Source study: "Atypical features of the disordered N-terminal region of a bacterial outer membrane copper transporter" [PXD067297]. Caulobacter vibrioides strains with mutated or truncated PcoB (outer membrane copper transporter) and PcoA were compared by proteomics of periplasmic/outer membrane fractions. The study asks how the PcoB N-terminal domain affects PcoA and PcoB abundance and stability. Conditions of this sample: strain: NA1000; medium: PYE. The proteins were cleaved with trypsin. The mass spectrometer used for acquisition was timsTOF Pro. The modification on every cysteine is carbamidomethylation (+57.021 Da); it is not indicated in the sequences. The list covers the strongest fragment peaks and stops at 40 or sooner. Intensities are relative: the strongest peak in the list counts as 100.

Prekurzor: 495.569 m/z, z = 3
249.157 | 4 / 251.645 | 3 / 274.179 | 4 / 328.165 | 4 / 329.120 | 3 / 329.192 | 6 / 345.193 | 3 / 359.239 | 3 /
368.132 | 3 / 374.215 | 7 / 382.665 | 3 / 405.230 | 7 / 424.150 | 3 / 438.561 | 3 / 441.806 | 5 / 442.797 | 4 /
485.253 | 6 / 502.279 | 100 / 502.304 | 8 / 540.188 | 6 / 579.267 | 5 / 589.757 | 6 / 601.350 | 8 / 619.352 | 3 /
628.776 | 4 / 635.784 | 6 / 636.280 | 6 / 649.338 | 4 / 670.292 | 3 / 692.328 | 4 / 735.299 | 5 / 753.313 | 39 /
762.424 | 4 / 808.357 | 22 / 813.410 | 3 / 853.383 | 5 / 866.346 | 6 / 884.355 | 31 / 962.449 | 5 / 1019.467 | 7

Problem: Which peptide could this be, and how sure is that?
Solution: TLGGHGDDMVPMVR
Probability: 99%

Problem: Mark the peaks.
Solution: 405.230 [y3] | 502.279 [y4] | 251.645 [y4++] | 601.350 [y5] | 962.449 [y8] | 1019.467 [y9] | 635.784 [y12++] | 692.328 [y13++] | 753.313 [b8] | 884.355 [b9] | 485.253 [y4-NH3] | 735.299 [b8-H2O] | 866.346 [b9-H2O]

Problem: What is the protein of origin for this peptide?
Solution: Malate dehydrogenase (mdh, B8GVT2), residues 172 to 185.